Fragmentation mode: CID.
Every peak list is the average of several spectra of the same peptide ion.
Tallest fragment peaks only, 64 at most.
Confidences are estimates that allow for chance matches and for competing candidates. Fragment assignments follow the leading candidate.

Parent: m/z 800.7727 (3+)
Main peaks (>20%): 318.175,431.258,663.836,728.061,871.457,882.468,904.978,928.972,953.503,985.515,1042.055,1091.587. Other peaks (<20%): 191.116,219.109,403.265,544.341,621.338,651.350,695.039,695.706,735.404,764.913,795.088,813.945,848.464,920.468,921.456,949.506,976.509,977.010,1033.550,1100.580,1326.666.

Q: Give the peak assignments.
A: 985.515 is y17²⁺, 1042.055 is y18²⁺, 928.972 is y16²⁺, 318.175 is b3, 1091.587 is y19²⁺, 431.258 is b4, 728.061 is y19³⁺, 871.457 is y15²⁺, 219.109 is b2, 695.039 is y18³⁺, 544.341 is b5, 977.010 is y17-H2O²⁺ M+1, 1100.580 is b10, 403.265 is a4, 813.945 is y14²⁺, 1033.550 is y18-NH3²⁺, 949.506 is y8, 848.464 is y7, 621.338 is y5, 976.509 is y17-H2O²⁺, 191.116 is a2, 795.088 is p-NH3³⁺

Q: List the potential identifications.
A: AFVILDDVVQHTLTNLHSIHK, probability 0.99